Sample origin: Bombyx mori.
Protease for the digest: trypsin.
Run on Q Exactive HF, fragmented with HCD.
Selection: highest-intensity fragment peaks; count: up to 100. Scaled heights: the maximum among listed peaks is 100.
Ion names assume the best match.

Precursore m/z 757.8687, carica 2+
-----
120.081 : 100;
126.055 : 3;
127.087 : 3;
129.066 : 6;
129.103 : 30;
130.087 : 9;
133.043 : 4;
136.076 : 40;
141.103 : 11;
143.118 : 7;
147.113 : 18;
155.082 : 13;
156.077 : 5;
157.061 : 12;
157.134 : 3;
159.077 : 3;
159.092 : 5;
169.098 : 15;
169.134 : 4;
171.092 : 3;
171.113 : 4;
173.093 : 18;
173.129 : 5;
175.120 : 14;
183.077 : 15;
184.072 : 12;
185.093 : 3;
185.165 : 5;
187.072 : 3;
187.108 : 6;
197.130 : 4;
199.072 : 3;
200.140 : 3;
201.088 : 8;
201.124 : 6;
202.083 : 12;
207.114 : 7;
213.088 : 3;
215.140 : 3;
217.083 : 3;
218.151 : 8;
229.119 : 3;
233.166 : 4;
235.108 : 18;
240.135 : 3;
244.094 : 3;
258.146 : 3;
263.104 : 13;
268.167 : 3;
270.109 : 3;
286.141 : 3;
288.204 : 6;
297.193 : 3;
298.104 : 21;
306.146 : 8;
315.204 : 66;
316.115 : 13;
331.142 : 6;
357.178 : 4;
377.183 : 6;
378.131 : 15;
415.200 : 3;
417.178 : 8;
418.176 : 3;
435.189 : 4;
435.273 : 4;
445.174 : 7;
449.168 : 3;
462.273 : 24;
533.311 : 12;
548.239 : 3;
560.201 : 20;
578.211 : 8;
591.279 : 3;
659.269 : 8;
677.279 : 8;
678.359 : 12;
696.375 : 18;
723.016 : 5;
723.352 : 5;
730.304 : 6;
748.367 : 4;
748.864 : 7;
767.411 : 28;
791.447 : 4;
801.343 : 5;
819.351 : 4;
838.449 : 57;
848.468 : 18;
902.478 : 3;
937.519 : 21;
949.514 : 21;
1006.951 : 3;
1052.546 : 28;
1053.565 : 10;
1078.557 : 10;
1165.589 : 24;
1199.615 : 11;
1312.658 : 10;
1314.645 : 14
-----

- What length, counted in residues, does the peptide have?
  The peptide is 14 residues long.

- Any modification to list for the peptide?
  Modifications to report: none.

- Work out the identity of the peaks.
  - 147.113: y1 +K
- 218.151: y2 +A
- 315.204: y3 +P
- 462.273: y4 +F
- 533.311: y5 +A
- 696.375: y6 +Y
- 767.411: y7 +A
- 838.449: y8 +A
- 937.519: y9 +V
- 1052.546: y10 +D
- 1199.615: y11 +F
- 1314.645: y12 +D
- 201.088: b2 +EA
- 316.115: b3 +D
- 578.211: b5 +FD
- 677.279: b6 +V
- 819.351: b8 +AA
- 129.103: y1-H2O
- 130.087: y1-NH3
- 200.140: y2-H2O
- 201.124: y2-NH3
- 297.193: y3-H2O
- 183.077: b2-H2O
- 298.104: b3-H2O
- 445.174: b4-H2O
- 560.201: b5-H2O
- 659.269: b6-H2O
- 730.304: b7-H2O
- 801.343: b8-H2O
- 173.093: a2
- 748.864: precursor-H2O^2
- 141.103: int PA-CO
- 143.118: int VA-CO
- 159.077: int AD-CO
- 169.098: int PA
- 171.113: int VA
- 187.072: int AD
- 207.114: int AY-CO
- 235.108: int AY
- 263.104: int DF
- 286.141: int DVA
- 306.146: int AAY
- 357.178: int DVAA
- 377.183: int AAYA
- 378.131: int DFD
- 449.168: int ADFD
- 120.081: imm. F
- 136.076: imm. Y

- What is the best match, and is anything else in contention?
  EADFDVAAYAFPAK
Probability correct: 0.99

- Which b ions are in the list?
  b2, b3, b5, b6 and b8.

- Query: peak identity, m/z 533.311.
  Ion: y5. m/z: 533.311. Corresponds to the last 5 residues (AFPAK), charge 1+.

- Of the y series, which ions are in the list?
  y1, y2, y3, y4, y5, y6, y7, y8, y9, y10, y11 and y12.